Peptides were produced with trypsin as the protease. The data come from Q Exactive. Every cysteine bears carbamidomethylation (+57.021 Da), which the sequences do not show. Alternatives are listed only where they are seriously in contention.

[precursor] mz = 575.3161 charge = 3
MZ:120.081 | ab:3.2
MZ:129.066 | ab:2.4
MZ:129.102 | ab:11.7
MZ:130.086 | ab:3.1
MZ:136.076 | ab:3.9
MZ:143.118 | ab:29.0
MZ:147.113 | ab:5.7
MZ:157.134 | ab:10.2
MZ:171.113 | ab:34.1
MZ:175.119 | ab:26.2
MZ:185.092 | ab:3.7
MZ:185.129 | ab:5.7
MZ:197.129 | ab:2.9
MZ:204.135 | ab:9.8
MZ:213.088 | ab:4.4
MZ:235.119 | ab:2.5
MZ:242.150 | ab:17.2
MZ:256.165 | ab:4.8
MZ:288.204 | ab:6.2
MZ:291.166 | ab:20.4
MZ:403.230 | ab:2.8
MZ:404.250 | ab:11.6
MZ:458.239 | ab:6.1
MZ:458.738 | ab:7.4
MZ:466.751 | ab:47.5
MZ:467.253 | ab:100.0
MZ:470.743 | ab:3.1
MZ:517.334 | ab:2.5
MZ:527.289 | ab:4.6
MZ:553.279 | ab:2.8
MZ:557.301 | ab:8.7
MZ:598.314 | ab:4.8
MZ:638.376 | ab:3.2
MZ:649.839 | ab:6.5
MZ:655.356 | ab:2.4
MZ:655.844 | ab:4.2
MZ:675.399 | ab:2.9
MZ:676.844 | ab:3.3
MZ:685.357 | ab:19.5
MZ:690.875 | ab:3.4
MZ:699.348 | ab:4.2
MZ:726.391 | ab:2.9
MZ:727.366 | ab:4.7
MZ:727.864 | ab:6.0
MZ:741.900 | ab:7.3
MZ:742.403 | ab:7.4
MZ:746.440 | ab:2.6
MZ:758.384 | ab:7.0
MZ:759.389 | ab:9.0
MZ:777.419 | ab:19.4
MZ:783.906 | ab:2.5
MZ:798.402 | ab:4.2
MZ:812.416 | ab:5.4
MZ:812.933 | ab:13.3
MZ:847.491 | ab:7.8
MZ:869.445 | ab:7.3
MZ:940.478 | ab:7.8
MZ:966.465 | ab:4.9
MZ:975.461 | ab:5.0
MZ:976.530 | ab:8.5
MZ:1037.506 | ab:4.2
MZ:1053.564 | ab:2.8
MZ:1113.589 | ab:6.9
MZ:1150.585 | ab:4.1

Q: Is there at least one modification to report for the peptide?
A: No reportable modification.

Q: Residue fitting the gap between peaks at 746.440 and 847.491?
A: The distance between the peaks is 101.051, which fits the residue mass of threonine (T), 101.048.

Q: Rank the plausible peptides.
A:
1. VAALAGQHETASAILSGK, 0.99

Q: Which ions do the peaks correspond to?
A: y1-H2O at 129.102, y1-NH3 at 130.086, a2 at 143.118, y1 at 147.113, b2 at 171.113, y2 at 204.135, b3 at 242.150, int AAL at 256.165, y3 at 291.166, y4 at 404.250, y5 at 517.334, y11(2+) at 557.301, y13(2+) at 649.839, y7 at 675.399, y14-NH3(2+) at 676.844, y14(2+) at 685.357, y15(2+) at 741.900, y15(2+) 13C at 742.403, y8 at 746.440, y16(2+) at 777.419, y17(2+) at 812.933, y9 at 847.491, y10 at 976.530, y11 at 1113.589

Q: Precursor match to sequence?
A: Calculation gives m/z 575.3161, hence an error of 0.0 ppm.